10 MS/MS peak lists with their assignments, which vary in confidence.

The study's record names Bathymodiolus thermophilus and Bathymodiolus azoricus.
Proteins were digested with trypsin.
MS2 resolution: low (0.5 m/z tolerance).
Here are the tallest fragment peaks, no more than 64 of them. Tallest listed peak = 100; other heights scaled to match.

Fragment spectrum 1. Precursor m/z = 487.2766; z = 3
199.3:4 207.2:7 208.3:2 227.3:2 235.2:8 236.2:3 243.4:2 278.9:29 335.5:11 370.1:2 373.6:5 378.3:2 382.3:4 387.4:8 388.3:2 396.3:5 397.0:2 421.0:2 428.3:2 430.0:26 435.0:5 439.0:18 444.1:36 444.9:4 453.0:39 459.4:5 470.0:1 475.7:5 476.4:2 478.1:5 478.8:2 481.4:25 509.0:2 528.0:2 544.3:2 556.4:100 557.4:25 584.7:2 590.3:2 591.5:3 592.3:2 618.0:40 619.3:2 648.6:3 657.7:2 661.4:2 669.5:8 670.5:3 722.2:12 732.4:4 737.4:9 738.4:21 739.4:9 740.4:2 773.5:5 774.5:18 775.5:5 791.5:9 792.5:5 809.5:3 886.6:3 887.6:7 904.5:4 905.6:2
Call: QYKEEILPALQK
Probability: 0.99
Peak annotations:
278.9	y5^2
335.5	y6^2
396.3	b6^2
444.1	b7-18^2
453.0	b7^2
459.4	y4
481.4	p-18^3
556.4	y5
557.4	y5 13C
661.4	b5-17
669.5	y6
670.5	y6 13C
774.5	b6-17
775.5	b6-17 13C
791.5	b6
792.5	b6 13C
904.5	b7
905.6	b7 13C

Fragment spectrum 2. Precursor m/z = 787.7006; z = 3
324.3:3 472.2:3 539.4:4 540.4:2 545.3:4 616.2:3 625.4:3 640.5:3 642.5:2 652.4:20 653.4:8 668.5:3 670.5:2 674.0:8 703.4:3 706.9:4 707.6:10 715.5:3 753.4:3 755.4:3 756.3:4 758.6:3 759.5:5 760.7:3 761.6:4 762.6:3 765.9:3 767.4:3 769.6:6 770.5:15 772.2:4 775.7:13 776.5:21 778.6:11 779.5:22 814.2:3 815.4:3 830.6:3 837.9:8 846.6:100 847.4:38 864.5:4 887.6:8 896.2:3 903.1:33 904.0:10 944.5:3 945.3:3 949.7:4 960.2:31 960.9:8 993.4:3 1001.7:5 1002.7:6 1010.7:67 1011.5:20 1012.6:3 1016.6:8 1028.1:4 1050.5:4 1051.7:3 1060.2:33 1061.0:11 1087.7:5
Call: EIVTNIPLHFM[+15.9949]GEEDNEAMR
Probability: 0.99
Peak annotations:
652.4	b6-18
653.4	b6-18 13C
670.5	b6
767.4	b7
846.6	y14^2
864.5	y7
903.1	y15^2
960.2	y16^2
993.4	y8
1010.7	y17^2
1050.5	y9
1060.2	y18^2

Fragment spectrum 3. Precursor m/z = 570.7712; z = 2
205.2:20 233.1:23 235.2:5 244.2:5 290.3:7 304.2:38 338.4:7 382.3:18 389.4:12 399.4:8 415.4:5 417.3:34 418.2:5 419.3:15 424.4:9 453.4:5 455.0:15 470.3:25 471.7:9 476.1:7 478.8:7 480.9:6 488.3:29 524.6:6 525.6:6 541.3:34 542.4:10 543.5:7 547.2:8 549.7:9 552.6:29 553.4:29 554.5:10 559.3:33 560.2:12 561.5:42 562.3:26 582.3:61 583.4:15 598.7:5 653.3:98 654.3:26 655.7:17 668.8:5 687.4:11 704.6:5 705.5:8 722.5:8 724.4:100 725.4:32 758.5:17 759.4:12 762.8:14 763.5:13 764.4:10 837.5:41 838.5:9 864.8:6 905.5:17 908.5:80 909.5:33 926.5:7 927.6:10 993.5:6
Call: TMALAAYEDR
Probability: 0.99
Peak annotations:
205.2	a2
233.1	b2
290.3	y2
304.2	b3
389.4	a4
399.4	b4-18
417.3	b4
418.2	b4 13C
419.3	y3 or y7^2
455.0	y8^2
470.3	b5-18
488.3	b5
541.3	b6-18
542.4	b6-18 13C
559.3	b6
560.2	b6 13C
561.5	p-18^2
582.3	y4
583.4	y4 13C
653.3	y5
654.3	y5 13C
722.5	b7
724.4	y6
725.4	y6 13C
837.5	y7
838.5	y7 13C
908.5	y8
909.5	y8 13C

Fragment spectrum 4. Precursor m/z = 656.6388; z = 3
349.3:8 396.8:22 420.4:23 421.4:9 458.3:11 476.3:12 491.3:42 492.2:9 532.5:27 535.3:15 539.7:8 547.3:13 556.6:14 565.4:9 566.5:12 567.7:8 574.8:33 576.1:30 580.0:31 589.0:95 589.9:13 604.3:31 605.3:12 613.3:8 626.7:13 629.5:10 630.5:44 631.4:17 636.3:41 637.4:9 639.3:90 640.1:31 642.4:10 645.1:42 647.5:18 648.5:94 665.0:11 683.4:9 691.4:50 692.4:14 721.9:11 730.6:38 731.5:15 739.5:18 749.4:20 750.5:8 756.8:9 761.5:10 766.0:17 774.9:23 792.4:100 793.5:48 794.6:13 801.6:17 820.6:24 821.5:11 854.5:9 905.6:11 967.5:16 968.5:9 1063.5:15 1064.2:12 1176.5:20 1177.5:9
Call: TVHYQDM[+15.9949]DGITSIAASDK
Probability: 0.99
Peak annotations:
349.3	y3
396.8	y8^2
420.4	y4
421.4	y4 13C
491.3	y5
492.2	y5 13C
532.5	b9^2
580.0	b10-18^2
589.0	b10^2
604.3	y6
605.3	y6 13C
630.5	b11-18^2
639.3	b11^2
691.4	y7
692.4	y7 13C
739.5	b13^2
766.0	b14-18^2
774.9	b14^2
792.4	y8
793.5	y8 13C
905.6	y9
1063.5	b9
1176.5	b10
1177.5	b10 13C

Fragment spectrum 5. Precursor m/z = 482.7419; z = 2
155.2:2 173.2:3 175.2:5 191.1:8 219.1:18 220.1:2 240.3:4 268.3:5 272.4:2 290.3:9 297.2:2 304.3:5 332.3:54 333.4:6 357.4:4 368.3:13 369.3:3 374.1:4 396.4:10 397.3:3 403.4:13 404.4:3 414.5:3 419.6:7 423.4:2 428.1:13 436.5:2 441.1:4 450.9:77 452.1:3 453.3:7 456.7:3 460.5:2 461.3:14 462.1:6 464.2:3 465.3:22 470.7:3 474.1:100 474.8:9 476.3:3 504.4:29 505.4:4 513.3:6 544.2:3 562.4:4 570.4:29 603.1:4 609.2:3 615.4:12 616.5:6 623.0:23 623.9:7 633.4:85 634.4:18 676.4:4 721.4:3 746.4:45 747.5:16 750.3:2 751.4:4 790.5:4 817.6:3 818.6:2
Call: M[+15.9949]AIETIDR
Probability: 0.99
Peak annotations:
175.2	y1
191.1	a2
219.1	b2
290.3	y2
304.3	a3
332.3	b3
403.4	y3
404.4	y3 13C
461.3	b4
474.1	p-18^2
504.4	y4
505.4	y4 13C
562.4	b5
615.4	y5-18
633.4	y5
634.4	y5 13C
746.4	y6
747.5	y6 13C
790.5	b7

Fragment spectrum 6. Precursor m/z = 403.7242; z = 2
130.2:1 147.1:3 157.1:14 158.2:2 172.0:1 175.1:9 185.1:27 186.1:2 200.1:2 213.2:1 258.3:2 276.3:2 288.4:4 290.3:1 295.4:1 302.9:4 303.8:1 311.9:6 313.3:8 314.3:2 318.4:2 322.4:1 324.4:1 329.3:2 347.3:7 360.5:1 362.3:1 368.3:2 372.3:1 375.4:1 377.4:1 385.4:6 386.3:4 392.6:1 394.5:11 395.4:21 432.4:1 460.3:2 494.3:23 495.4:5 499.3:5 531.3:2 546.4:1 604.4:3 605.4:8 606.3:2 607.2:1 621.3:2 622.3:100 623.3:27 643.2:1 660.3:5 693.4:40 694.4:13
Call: IAQFAEK
Probability: 0.99
Peak annotations:
147.1	y1
157.1	a2
185.1	b2
276.3	y2
311.9	y5^2
313.3	b3
347.3	y3
394.5	p-18^2
460.3	b4
494.3	y4
495.4	y4 13C
531.3	b5
604.4	y5-18
605.4	y5-17
606.3	y5-17 13C
622.3	y5
623.3	y5 13C
660.3	b6
693.4	y6
694.4	y6 13C

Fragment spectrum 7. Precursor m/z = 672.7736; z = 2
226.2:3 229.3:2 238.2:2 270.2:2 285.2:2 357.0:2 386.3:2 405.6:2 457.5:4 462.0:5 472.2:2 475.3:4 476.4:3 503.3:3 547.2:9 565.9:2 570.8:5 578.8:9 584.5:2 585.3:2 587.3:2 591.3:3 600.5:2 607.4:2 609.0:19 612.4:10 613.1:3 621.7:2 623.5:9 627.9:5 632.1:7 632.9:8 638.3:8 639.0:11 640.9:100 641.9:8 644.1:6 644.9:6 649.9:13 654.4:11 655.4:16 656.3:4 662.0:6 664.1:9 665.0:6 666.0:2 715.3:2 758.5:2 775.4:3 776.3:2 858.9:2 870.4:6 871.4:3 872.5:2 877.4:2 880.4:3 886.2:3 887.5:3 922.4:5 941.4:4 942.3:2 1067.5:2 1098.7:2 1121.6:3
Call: GMSM[+15.9949]M[+15.9949]YHAQEK
Probability: 0.55
Next best: GM[+15.9949]SMM[+15.9949]YHAQEK - 0.35
Peak annotations under the best match:
386.3	y3-18
475.3	y4
578.8	y9^2
612.4	y5
664.1	p-18^2
775.4	y6
870.4	b7
871.4	b7 13C
922.4	y7
941.4	b8
942.3	b8 13C

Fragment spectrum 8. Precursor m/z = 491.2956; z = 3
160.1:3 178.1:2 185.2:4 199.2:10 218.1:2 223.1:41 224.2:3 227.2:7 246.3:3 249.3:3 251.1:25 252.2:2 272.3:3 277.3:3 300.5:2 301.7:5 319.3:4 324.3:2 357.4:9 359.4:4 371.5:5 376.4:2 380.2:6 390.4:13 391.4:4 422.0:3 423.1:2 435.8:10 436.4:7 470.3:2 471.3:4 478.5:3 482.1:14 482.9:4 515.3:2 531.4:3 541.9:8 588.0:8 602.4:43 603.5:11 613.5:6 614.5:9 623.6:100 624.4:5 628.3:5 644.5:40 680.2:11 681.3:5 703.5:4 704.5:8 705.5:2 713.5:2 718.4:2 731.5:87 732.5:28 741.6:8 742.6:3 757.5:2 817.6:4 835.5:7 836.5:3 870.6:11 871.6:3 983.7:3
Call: LIDKSAIEIVATAK
Probability: 0.99
Peak annotations:
199.2	a2
227.2	b2
319.3	y3
324.3	b3-18
357.4	y7-18^2
371.5	b7^2
390.4	y4
391.4	y4 13C
435.8	b8^2
470.3	b4
602.4	y6
603.5	y6 13C
614.5	y12-18^2
623.6	y12^2
680.2	y13^2
731.5	y7
732.5	y7 13C
741.6	b7
742.6	b7 13C
870.6	b8
871.6	b8 13C
983.7	b9

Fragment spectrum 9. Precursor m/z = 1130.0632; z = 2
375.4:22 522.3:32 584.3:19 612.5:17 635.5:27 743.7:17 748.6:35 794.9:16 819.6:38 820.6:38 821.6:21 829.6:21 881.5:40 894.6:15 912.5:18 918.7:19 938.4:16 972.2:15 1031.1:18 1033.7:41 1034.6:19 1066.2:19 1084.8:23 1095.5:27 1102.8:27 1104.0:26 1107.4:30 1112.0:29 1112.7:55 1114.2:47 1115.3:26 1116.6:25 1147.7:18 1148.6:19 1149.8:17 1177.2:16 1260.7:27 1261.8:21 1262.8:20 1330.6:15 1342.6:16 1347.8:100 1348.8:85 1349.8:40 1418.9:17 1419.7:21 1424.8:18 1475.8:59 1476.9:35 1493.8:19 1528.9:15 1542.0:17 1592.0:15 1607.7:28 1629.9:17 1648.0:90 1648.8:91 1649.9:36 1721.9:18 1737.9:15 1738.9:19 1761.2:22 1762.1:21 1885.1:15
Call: YDGYIGDGASLNDVAIIFLDK
Probability: 0.99
Peak annotations:
375.4	y3
522.3	y4
584.3	a5
635.5	y5
748.6	y6
819.6	y7
912.5	b9
918.7	y8
1033.7	y9
1034.6	y9 13C
1112.7	b11
1147.7	y10
1260.7	y11
1261.8	y11 13C
1347.8	y12
1348.8	y12 13C
1418.9	y13
1475.8	y14
1476.9	y14 13C
1493.8	b15-18
1607.7	b16-17
1629.9	y16-18
1648.0	y16
1648.8	y16 13C
1737.9	b17
1738.9	b17 13C
1761.2	y17
1762.1	y17 13C
1885.1	b18

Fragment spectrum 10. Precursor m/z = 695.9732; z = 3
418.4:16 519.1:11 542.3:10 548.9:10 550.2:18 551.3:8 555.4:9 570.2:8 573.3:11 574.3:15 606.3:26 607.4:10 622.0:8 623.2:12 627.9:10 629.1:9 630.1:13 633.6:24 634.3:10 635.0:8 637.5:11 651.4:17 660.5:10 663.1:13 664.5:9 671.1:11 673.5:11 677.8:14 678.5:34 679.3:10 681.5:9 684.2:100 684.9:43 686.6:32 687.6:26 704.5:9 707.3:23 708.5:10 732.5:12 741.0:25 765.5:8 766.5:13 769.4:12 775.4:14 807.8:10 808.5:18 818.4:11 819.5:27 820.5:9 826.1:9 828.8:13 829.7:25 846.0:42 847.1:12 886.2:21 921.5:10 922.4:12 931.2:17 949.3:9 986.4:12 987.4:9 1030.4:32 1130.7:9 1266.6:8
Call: ASENM[+15.9949]MQLSEELTSTENR
Probability: 0.75
Next best: ASENMM[+15.9949]QLSEELTSTENR - 0.10
Peak annotations under the best match:
418.4	y3
606.3	y5
607.4	y5 13C
707.3	y6
708.5	y6 13C
741.0	b13^2
769.4	y13^2
808.5	b7
921.5	b8
1266.6	b11